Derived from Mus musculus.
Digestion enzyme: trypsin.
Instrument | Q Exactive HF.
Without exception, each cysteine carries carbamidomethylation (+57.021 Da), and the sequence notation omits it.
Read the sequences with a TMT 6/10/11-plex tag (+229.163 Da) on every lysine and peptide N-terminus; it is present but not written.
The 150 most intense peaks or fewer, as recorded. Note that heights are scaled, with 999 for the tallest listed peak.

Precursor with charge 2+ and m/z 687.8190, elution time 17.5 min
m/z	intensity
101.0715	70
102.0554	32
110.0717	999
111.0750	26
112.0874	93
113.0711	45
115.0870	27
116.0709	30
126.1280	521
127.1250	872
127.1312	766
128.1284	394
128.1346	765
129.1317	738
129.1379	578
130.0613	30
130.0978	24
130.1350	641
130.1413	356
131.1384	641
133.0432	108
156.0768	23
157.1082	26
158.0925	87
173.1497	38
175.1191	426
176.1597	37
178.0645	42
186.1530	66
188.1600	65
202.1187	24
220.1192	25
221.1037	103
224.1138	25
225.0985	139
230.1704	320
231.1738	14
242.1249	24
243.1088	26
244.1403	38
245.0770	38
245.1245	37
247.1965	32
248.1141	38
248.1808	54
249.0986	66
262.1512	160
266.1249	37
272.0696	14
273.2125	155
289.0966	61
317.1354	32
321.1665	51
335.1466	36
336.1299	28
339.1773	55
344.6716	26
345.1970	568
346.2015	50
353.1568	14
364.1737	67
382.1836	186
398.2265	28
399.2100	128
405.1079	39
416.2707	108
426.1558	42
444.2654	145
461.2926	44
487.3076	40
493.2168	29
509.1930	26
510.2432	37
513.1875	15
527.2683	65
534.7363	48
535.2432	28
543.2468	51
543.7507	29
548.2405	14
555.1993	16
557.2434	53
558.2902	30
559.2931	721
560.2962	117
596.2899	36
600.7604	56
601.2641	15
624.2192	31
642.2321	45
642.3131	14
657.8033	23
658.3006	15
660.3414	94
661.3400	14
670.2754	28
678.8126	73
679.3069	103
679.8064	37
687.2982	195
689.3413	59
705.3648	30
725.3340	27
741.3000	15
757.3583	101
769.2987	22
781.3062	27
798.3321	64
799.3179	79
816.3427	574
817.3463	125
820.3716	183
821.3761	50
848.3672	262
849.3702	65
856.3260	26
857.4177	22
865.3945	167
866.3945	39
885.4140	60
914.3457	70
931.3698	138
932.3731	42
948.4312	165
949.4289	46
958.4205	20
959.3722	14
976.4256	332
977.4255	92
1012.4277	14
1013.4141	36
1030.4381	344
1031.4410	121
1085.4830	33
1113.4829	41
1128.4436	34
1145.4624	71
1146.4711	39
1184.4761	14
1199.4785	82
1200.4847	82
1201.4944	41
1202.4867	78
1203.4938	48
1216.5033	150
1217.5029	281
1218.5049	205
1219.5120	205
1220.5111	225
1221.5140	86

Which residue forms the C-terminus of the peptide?
The residue is arginine (R).

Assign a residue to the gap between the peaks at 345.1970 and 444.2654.
The distance between the peaks is 99.0684, which fits the residue mass of valine (V), 99.0684.

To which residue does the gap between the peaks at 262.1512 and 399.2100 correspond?
The spacing comes out at 137.0588. That corresponds to histidine (H), residue mass 137.0589.

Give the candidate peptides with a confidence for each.
DVDECQHSR
Probability correct: 0.99

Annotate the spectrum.
110.0717 -> imm(H), 127.1250 -> tag reporter, 127.1312 -> tag reporter, 128.1346 -> tag reporter, 129.1317 -> tag reporter, 559.2931 -> b3, 131.1384 -> tag reporter, 130.1350 -> tag reporter, 129.1379 -> tag reporter, 816.3427 -> y6, 345.1970 -> b1, 126.1280 -> tag reporter, 175.1191 -> y1, 128.1284 -> tag reporter, 130.1413 -> tag reporter, 1030.4381 -> y8, 976.4256 -> b6, 230.1704 -> whole tag, 848.3672 -> b5, 382.1836 -> y3-NH3, 820.3716 -> a5, 948.4312 -> a6, 262.1512 -> y2, 444.2654 -> b2, 225.0985 -> int HS, 931.3698 -> y7, 399.2100 -> y3, 817.3463 -> y6+i, 1031.4410 -> y8+i, 560.2962 -> b3+i, 133.0432 -> imm(C(cam)), 416.2707 -> a2, 679.3069 -> precursor-NH3²⁺, 112.0874 -> imm(R-NH3), 977.4255 -> b6+i, 158.0925 -> y1-NH3, 799.3179 -> y6-NH3, 678.8126 -> precursor-H2O²⁺, 101.0715 -> imm(Q), 914.3457 -> y7-NH3, 527.2683 -> y4, 849.3702 -> b5+i, 798.3321 -> y6-H2O, 289.0966 -> int CQ, 600.7604 -> b8²⁺, 557.2434 -> b7²⁺, 346.2015 -> b1+i, 821.3761 -> a5+i, 949.4289 -> a6+i, 932.3731 -> y7+i, 426.1558 -> int CQH, 1113.4829 -> b7, 405.1079 -> int DEC, 244.1403 -> y2-H2O, 245.0770 -> int DE, 266.1249 -> int QH, 510.2432 -> y4-NH3, 245.1245 -> y2-NH3, 679.8064 -> precursor-NH3²⁺+i, 1013.4141 -> y8-NH3, 335.1466 -> y5-H2O²⁺, 1085.4830 -> a7, 102.0554 -> imm(E), 670.2754 -> y5-NH3, 157.1082 -> y1-H2O, 111.0750 -> imm(H)+i, 958.4205 -> b6-H2O, 555.1993 -> int ECQH, 601.2641 -> b8²⁺+i, 513.1875 -> int CQHS, 1012.4277 -> y8-H2O, 548.2405 -> b7-H2O²⁺, 353.1568 -> int QHS, 231.1738 -> whole tag+i

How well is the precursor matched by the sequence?
m/z (calc) = 687.8171; error = +2.7 ppm.

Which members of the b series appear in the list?
b1, b2, b3, b5, b6, b7 and b8.

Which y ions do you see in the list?
y1, y2, y3, y4, y6, y7 and y8.

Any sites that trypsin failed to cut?
None.